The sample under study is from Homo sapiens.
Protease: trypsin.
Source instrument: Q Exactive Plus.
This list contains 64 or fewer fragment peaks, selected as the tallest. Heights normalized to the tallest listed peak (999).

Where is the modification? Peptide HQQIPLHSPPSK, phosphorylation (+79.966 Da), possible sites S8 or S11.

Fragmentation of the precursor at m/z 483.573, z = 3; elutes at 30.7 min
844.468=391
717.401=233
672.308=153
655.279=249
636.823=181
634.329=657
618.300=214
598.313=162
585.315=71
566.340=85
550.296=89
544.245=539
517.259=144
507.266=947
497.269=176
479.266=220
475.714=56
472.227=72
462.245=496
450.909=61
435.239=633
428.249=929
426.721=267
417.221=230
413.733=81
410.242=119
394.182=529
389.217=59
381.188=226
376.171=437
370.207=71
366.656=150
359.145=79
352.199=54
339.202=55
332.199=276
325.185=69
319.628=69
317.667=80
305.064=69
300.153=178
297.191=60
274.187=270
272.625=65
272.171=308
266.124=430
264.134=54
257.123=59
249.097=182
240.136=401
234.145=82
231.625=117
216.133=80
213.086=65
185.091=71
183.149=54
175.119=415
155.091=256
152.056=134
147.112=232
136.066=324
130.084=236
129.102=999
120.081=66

The site is S8, that is, HQQIPLHS(ph)PPSK. Ion(s) y2 at 234.145 and y4 at 428.249: match for S8, no match for S11.

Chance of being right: 0.99
Peak assignments:
ion	m/z
y1-H2O	129.102
b4	507.266
y4	428.249
y6-H3PO4	634.329
b3	394.182
b8-H3PO4++	462.245
b3-H2O	376.171
b2	266.124
y8-H3PO4	844.468
y1-NH3	130.084
b6	717.401
y1	147.112
b2-NH3	249.097
y5-H3PO4	497.269
y6++	366.656
y4-H2O	410.242
y2	234.145
y2-H2O	216.133
y6-H3PO4++	317.667
int PS	185.091
int QQI	370.207
int HS(ph)	305.064
precursor-H3PO4+++	450.909
int QQ	257.123
int QIP	339.202